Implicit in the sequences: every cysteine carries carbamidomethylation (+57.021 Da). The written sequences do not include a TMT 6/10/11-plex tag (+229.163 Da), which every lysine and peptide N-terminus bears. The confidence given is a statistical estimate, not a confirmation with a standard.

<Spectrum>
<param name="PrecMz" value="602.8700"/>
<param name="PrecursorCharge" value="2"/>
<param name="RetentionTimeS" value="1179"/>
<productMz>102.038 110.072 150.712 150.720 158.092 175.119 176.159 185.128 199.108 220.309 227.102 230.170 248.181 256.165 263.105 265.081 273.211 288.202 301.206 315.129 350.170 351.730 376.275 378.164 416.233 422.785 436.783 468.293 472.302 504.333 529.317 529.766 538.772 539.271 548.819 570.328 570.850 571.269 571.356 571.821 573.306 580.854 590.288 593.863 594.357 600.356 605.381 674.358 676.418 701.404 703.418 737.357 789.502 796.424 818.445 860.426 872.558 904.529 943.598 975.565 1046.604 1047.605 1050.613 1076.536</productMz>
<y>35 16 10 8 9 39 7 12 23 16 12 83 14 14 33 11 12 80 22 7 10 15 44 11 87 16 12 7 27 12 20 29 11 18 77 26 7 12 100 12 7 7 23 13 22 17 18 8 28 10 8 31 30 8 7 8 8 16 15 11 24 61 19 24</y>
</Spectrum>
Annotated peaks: 376.28 -> y1, 504.33 -> y2, 605.38 -> y3, 676.42 -> y4, 789.50 -> y5, 904.53 -> y6, 301.21 -> b1, 416.23 -> b2, 529.32 -> b3, 600.36 -> b4, 701.40 -> b5, 273.21 -> a1, 593.86 -> precursor-H2O^2, 594.36 -> precursor-NH3^2, 230.17 -> intact tag
Shortlist:
1. ADIATQK	almost certain, 99%
Modified residues: only the fixed ones
Formula: C47[13C]8H95N11[15N]2O16
Calculated mass: 1203.7229 Da
Precursor error: +2.1 ppm
Bond coverage: 6 of 6
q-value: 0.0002
Observed mass: 1203.725 Da
Order not fixed by the main ion series: none

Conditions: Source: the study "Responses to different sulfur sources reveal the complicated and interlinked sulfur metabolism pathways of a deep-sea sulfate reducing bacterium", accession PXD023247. Sample source (organism): Oceanidesulfovibrio marinus. Conditions of this sample: run type: fraction series; strain: CS1; material: cells. The peptides come from proteins digested with trypsin. These are HCD spectra acquired on Q Exactive Plus.